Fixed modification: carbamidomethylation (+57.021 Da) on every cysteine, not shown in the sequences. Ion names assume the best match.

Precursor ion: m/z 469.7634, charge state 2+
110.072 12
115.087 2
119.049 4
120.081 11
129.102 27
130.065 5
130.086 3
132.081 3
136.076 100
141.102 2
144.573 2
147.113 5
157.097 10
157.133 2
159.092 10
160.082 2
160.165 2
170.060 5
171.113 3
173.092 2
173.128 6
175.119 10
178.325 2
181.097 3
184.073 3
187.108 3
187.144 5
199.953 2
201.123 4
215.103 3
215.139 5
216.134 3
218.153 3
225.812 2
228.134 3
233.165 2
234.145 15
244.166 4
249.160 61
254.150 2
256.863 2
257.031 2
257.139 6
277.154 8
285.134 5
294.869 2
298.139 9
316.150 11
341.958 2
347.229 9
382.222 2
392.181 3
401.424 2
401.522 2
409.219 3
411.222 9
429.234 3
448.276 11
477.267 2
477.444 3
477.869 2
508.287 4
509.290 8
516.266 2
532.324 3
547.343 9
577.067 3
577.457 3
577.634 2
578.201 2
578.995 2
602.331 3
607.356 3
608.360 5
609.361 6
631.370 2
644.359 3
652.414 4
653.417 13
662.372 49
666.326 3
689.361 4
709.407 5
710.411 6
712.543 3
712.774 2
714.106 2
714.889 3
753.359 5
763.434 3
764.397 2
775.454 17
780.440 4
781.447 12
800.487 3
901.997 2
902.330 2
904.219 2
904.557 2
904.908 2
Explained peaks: 147.113 = y1; 234.145 = y2; 347.229 = y3; 448.276 = y4; 547.343 = y5; 662.372 = y6; 775.454 = y7; 277.154 = b2; 392.181 = b3; 129.102 = y1-H2O; 130.086 = y1-NH3; 216.134 = y2-H2O; 644.359 = y6-H2O; 249.160 = a2; 173.128 = VT-CO internal; 187.108 = DV-CO internal; 187.144 = TL-CO internal; 201.123 = VT internal; 215.103 = DV internal; 215.139 = TL internal; 298.139 = DVT-H2O internal; 316.150 = DVT internal; 429.234 = LDVT internal; 136.076 = Imm-Y
Assignment: YLDVTLSK
Confidence in the match: 0.99
Modified residues: none; Error: +0.2 ppm; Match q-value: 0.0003; Protein: CTP synthase (A0A0F7SNE7); Protein positions: 78-85; Stretches of unproven order: none
Likely co-fragmented peptide: GVATVVFSR [z=2] - 157.097 = b2; 175.119 = y1; 228.134 = b3; 409.219 = y3; 508.287 = y4; 607.356 = y5

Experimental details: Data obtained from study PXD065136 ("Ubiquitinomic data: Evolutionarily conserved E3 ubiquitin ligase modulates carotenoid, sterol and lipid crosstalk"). The sample derives from Phaffia rhodozyma. The sample: strain: CBS 6938; material: cells; time: 12 h culture; extract: K-ε-GG ubiquitin remnant peptide enrichment. The proteins underwent trypsin digestion. The measurements used Q Exactive HF-X as the mass spectrometer and HCD for fragmentation.